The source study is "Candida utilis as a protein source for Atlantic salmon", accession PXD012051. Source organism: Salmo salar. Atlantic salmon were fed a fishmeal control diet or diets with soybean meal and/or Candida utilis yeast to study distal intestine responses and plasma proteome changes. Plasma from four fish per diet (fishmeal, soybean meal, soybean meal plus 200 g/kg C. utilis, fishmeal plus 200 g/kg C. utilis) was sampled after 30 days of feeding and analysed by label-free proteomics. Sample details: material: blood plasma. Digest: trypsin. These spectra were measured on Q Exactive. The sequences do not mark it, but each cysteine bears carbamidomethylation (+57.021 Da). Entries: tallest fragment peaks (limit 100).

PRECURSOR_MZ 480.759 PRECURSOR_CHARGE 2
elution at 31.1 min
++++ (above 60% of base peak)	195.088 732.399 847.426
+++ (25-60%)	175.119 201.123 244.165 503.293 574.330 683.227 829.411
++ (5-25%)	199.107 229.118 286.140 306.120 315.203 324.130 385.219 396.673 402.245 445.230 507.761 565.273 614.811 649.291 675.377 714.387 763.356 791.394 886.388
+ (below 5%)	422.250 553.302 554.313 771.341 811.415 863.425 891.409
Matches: {"IDGTATLNR": 0.99}
PTMs: none
Chemical formula: C39H69N13O15
Calculated monoisotopic mass: 959.5036 Da
Matched intensity: 61%
Backbone bonds with an ion: 7 of 8
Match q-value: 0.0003
Residues the ladder does not order: L7-N8
Annotated peaks: 175.119 y1, 201.123 a2, 229.118 b2, 286.140 b3, 385.219 y3-NH3, 402.245 y3, 503.293 y4, 574.330 y5, 675.377 y6, 714.387 y7-H2O, 732.399 y7, 829.411 y8-H2O, 847.426 y8